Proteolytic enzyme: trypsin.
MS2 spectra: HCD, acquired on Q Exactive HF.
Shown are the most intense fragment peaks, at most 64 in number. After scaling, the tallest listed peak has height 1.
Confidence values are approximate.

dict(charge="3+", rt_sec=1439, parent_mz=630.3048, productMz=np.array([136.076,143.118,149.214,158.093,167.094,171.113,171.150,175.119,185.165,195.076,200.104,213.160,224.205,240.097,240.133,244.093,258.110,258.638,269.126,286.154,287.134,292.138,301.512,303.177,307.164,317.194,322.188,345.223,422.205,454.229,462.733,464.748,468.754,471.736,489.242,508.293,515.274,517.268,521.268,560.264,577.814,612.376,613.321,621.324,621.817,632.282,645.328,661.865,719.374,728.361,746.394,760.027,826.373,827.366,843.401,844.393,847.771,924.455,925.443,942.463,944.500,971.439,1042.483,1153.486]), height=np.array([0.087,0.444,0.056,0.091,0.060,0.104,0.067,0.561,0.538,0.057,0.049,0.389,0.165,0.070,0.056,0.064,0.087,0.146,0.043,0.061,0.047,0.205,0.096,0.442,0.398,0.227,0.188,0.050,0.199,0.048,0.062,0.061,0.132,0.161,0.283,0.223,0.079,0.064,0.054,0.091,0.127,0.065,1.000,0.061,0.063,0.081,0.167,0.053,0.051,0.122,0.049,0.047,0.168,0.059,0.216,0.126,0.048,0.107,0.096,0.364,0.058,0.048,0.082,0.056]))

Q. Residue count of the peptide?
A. It has 15 residues.

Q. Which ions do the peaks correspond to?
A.
y4: 613.321
y1: 175.119
a2: 143.118
y4(2+): 307.164
y2: 322.188
y3(2+): 258.638
b2: 171.113
y1-NH3: 158.093
imm(Y): 136.076
b6: 719.374
y7: 971.439

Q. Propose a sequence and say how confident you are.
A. AVQEKYQANEDPH(+57.02)FR 90%

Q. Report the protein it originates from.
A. Superoxide dismutase, Ni (sodN, A0ABY6IBF2), residues 37 to 51.